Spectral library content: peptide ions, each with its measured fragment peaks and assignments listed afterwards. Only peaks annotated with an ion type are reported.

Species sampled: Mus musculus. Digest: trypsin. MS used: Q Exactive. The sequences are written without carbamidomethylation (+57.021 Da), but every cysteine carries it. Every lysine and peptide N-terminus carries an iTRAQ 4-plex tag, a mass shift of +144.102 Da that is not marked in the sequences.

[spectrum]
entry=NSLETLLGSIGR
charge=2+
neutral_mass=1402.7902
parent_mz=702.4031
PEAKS
145.108; 35 cleaved tag / 158.092; 19 y1-17 / 175.119; 58 y1 / 215.114; 17 y2-17 / 231.157; 14 a1 / 232.140; 14 y2 / 258.144; 8 internal LGS / 259.152; 51 b1 / 318.189; 14 a2 / 328.174; 8 b2-18
328.198; 9 y3-17 / 345.225; 17 y3 / 346.184; 48 b2 / 414.247; 21 y4-18 / 431.273; 33 a3 / 432.254; 11 y4 / 441.259; 15 b3-18 / 459.268; 37 b3 / 472.248; 9 y5-17 / 489.278; 51 y5
588.311; 56 b4 / 602.362; 52 y6 / 671.348; 38 b5-18 / 689.359; 29 b5 / 693.396; 16 prec-18^2 / 715.447; 39 y7 / 784.434; 18 b6-18 / 802.444; 28 b6 / 816.494; 100 y8 / 915.529; 9 b7
927.527; 16 y9-18 / 945.536; 90 y9 / 1058.620; 44 y10 / 1127.640; 8 y11-18 / 1145.652; 96 y11
Chance of being right: 99%

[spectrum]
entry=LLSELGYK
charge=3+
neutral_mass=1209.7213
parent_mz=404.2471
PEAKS
102.055; 2 Imm-E / 136.076; 11 Imm-Y / 145.108; 16 cleaved tag / 230.198; 4 a1 / 258.193; 7 b1 / 274.188; 1 y1-17 / 291.215; 100 y1 / 371.277; 3 b2 / 440.299; 7 b3-18 / 454.279; 5 y2
458.310; 3 b3 / 511.300; 10 y3 / 559.358; 2 a4 / 569.341; 3 b4-18 / 587.352; 5 b4
Chance of being right: 99%

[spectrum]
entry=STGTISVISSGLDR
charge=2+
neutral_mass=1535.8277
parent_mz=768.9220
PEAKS
112.087; 6 Imm-R-17 / 145.108; 35 cleaved tag / 158.092; 14 y1-17 / 175.119; 100 y1 / 201.123; 8 internal IS / 204.146; 20 a1 / 232.140; 51 b1 / 273.119; 16 y2-17 / 290.146; 6 y2 / 300.191; 5 internal ISV
333.188; 9 b2 / 345.178; 6 internal ISSG / 372.200; 5 b3-18 / 390.211; 19 b3 / 443.224; 6 y4-17 / 460.250; 9 y4 / 463.264; 12 a4 / 473.248; 63 b4-18 / 491.259; 34 b4 / 530.258; 6 y5-17
547.284; 13 y5 / 576.348; 5 a5 / 586.332; 13 b5-18 / 604.343; 12 b5 / 617.289; 9 y6-17 / 634.315; 27 y6 / 673.364; 32 b6-18 / 691.376; 17 b6 / 747.400; 33 y7 / 759.918; 7 prec-18^2
772.431; 17 b7-18 / 846.469; 22 y8 / 915.492; 9 y9-18 / 933.500; 76 y9 / 1046.585; 34 y10 / 1147.634; 14 y11 / 1204.655; 27 y12 / 1287.686; 5 y13-18 / 1305.703; 27 y13
Chance of being right: 99%

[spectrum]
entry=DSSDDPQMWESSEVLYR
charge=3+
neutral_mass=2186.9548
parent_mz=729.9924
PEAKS
101.070; 16 Imm-Q / 136.076; 50 Imm-Y / 145.108; 100 cleaved tag / 158.092; 13 y1-17 / 159.092; 52 Imm-W / 175.119; 71 y1 / 338.182; 12 y2 / 549.226; 33 b4 / 550.333; 13 y4 / 664.255; 95 b5
853.442; 40 y7 / 889.365; 24 b7 / 982.481; 28 y8 / 1168.557; 21 y9
Chance of being right: 99%

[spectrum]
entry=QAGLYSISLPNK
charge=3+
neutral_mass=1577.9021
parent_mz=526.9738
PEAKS
136.076; 44 Imm-Y / 145.108; 26 cleaved tag / 173.128; 14 internal SI-28 / 183.113; 6 internal SI-18 / 201.123; 6 internal SI / 251.659; 26 y3^2 / 273.167; 7 b1 / 291.215; 73 y1 / 388.232; 12 y2-17 / 401.227; 16 b3
405.258; 40 y2 / 485.283; 5 y3-17 / 486.317; 13 a4 / 502.311; 100 y3 / 514.311; 54 b4 / 615.397; 6 y4 / 649.379; 9 a5 / 677.374; 39 b5 / 746.396; 34 b6-18 / 764.406; 28 b6
946.512; 20 b8-18
Chance of being right: 99%